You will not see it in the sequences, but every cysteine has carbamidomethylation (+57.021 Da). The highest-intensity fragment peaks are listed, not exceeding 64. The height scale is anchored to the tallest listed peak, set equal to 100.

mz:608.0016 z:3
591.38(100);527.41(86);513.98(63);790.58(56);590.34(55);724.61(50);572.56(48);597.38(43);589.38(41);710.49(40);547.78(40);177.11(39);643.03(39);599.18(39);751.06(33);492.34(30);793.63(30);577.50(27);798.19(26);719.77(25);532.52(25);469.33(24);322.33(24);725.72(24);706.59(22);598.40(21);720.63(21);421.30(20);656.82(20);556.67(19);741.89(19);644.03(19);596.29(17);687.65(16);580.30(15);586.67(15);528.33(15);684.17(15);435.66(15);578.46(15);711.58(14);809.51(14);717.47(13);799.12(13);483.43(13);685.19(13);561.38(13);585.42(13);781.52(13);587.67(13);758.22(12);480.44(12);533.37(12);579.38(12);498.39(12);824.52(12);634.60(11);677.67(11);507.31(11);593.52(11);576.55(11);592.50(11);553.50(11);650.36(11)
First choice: ELPAVDVFAAVIQFFR
Confidence: 0.99
Could also be: nothing close
Elemental formula: C88H132N20O22
Observed mass: 1820.983 Da
Fragment matches: 790.58 -> y14^2+ | 724.61 -> b7 | 597.38 -> y4 | 710.49 -> y5 | 599.18 -> y10^2+ | 751.06 -> b14^2+ | 492.34 -> b5-18 | 469.33 -> y3 | 322.33 -> y2 | 725.72 -> b7 M+1 | 706.59 -> y12^2+ | 598.40 -> y4 M+1 | 741.89 -> y13^2+ or b14-18^2+ | 711.58 -> y5 M+1 | 809.51 -> y6 | 824.52 -> b15^2+ | 677.67 -> b13^2+ | 507.31 -> b10^2+

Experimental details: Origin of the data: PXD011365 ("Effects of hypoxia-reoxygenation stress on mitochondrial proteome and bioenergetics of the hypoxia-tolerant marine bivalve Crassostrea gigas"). Sample: Magallana gigas. Experimental condition: material: gill mitochondria; extract: phosphoprotein-enriched mitochondrial proteins. The digestion used trypsin. Fragment tolerance: 0.5 m/z.